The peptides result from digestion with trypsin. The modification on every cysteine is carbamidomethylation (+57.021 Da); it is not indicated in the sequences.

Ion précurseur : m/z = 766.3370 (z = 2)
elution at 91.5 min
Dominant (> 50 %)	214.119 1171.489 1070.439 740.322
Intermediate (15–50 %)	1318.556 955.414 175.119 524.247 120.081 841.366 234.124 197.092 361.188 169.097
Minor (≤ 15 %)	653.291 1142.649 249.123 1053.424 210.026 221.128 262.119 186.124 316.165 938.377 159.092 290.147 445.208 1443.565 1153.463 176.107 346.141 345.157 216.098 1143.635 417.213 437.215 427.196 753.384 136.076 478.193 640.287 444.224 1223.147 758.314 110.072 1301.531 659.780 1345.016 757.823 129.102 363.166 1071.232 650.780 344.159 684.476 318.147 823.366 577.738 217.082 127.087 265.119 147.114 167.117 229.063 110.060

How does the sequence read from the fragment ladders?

With m/z 766.3370 and charge 2+, the precursor has a neutral mass of 1530.659 Da.

y ions in order from the C-terminus, measured from water plus a proton (19.018):
y1 175.119: +156.101 = R
y2 290.147: +115.028 = D
y3 437.215: +147.068 = F
y4 524.247: +87.032 = S
y5 653.291: +129.044 = E
y6 740.322: +87.031 = S
y7 841.366: +101.044 = T
y8 955.414: +114.048 = N
y9 1070.439: +115.025 = D
y10 1171.489: +101.050 = T
y11 1318.556: +147.067 = F
Gap from the last y ion to MH+: 213.11 = a gap, perhaps G + R, or N + V

Reading from the N-terminal end, the b series starts at a proton (1.007):
b2 214.119: +213.112 = a gap, perhaps G + R, or N + V
b3 361.188: +147.069 = F

The steps fix {213.112}FTDNTSESFDR, where a mass stands for residues that they leave open.

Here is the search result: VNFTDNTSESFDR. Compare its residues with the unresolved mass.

VN weighs 213.111, for the gap of 213.112.
Its calculated mass is 1530.659 Da, and the precursor gives 1530.659.

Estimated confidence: almost certain, 99%
Ions assigned:
- 175.119: y1
- 290.147: y2
- 437.215: y3
- 524.247: y4
- 653.291: y5
- 740.322: y6
- 841.366: y7
- 955.414: y8
- 1070.439: y9
- 1171.489: y10
- 1318.556: y11
- 659.780: y11 2+
- 214.119: b2
- 361.188: b3
- 823.366: y7-H2O
- 577.738: y10-NH3 2+
- 1301.531: y11-NH3
- 650.780: y11-H2O 2+
- 197.092: b2-NH3
- 344.159: b3-NH3
- 444.224: b4-H2O
- 445.208: b4-NH3
- 186.124: a2
- 757.823: precursor-NH3 2+
- 216.098: internal NT
- 217.082: internal TD
- 221.128: internal FT-CO
- 234.124: internal NF-CO
- 249.123: internal FT
- 262.119: internal NF
- 345.157: internal NFT-H2O
- 363.166: internal NFT
- 478.193: internal NFTD
- 120.081: F immonium